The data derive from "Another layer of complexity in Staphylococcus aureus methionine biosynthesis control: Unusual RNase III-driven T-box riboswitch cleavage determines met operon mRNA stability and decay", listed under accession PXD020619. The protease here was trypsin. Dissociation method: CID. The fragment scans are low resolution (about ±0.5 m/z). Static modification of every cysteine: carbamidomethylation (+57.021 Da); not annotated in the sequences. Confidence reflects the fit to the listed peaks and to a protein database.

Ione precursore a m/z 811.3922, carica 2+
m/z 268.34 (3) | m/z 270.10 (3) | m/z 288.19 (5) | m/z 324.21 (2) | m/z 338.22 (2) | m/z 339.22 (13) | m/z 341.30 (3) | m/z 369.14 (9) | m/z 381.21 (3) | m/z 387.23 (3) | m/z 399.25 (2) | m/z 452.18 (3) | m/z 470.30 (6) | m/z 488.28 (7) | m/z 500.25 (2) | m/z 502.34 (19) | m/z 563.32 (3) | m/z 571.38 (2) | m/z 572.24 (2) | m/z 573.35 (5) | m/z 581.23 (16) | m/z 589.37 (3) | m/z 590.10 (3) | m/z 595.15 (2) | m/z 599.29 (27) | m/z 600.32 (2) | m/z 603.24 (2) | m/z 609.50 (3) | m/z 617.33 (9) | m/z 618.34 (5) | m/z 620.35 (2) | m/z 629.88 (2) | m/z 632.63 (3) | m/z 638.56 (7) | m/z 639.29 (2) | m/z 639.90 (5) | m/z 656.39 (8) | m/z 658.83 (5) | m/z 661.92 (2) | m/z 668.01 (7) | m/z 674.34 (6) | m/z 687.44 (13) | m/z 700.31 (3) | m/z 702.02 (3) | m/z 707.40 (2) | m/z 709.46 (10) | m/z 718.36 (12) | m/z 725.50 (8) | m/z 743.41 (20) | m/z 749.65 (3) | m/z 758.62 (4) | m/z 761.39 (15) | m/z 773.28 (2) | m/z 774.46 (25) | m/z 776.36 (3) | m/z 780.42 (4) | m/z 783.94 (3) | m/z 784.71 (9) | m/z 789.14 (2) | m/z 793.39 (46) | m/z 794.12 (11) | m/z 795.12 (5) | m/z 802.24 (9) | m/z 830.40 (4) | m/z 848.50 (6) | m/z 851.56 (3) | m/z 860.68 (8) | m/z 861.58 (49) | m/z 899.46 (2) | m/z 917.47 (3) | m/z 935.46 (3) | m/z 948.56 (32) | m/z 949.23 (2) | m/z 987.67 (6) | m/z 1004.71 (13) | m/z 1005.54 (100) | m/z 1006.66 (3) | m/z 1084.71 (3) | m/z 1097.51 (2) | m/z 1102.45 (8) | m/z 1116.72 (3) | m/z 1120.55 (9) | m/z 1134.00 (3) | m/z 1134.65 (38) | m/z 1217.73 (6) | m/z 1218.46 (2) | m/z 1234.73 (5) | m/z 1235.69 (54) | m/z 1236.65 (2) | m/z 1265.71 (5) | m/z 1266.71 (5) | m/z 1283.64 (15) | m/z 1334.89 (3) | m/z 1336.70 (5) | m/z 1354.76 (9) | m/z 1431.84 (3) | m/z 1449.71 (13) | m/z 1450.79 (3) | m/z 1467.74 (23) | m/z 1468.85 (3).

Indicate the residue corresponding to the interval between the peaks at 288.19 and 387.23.
That is a gap of 99.04, so it matches valine (V) (residue mass 99.07).

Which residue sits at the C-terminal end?
K (lysine).

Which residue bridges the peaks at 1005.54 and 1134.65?
Spacing 129.11 -> glutamate (E), residue mass 129.04.

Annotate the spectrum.
268.34: y2
339.22: y3
502.34: y4
573.35: y5
687.44: y6
774.46: y7
861.58: y8
948.56: y9
1005.54: y10
1134.65: y11
1235.69: y12
718.36: y14 2+
288.19: b3
387.23: b4
488.28: b5
617.33: b6
674.34: b7
761.39: b8
848.50: b9
935.46: b10
1120.55: b12
1283.64: b13
1354.76: b14
1467.74: b15
1217.73: y12-H2O
709.46: y14-H2O 2+
270.10: b3-H2O
369.14: b4-H2O
470.30: b5-H2O
599.29: b6-H2O
656.39: b7-H2O
743.41: b8-H2O
830.40: b9-H2O
917.47: b10-H2O
1102.45: b12-H2O
1336.70: b14-H2O
1449.71: b15-H2O
589.37: a6
802.24: p-H2O 2+
1006.66: y10 iso1
1236.65: y12 iso1
1468.85: b15 iso1

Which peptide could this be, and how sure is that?
GETVTEGSSSNAYAIK(+8), probability 99%

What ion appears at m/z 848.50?
Identity of m/z 848.50: b9 - the first 9 residues (GETVTEGSS), charge 1+.

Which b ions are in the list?
b3, b4, b5, b6, b7, b8, b9, b10, b12, b13, b14 and b15.

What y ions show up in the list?
y2, y3, y4, y5, y6, y7, y8, y9, y10, y11, y12 and y14.

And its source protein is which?
D-alanine aminotransferase (dat, P63511), residues 173 to 188.